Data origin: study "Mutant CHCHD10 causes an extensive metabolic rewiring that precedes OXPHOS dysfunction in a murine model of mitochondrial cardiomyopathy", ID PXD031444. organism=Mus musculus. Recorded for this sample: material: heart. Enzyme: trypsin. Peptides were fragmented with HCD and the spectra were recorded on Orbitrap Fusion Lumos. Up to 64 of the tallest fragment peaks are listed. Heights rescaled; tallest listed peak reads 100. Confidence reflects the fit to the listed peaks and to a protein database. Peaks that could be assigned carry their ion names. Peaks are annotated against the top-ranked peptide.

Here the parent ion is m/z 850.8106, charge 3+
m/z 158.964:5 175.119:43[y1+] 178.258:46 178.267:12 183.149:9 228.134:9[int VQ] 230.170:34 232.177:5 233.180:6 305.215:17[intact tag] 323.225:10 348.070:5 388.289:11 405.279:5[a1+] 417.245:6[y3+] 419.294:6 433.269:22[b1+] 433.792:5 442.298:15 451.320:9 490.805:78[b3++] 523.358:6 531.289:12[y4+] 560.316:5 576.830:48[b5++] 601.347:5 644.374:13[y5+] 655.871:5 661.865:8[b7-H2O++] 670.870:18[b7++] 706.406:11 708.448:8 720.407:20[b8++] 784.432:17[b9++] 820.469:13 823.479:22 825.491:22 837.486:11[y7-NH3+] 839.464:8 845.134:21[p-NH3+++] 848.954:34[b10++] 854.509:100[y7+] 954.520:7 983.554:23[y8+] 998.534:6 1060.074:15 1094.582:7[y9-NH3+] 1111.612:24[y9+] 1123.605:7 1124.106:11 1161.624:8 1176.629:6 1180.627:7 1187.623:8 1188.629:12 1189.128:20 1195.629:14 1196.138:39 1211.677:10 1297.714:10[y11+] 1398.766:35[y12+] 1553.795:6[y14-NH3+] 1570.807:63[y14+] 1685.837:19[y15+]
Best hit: (+304.21)-QK(+304.21)N(+0.98)GDTSVQEPLLNLER (secure, 99%)
Modifications: a TMTpro tag on the N-terminus, a TMTpro tag on K2 and deamidation on N3
Theoretical neutral mass: 2549.3946 Da
Protein: Small ribosomal subunit protein mS34 (Mrps34, Q9JIK9)
Position in protein: 179-195
Observed mass: 2549.410 Da
Residues whose order the peaks leave open: G4-D5, P11-L12, L15-E16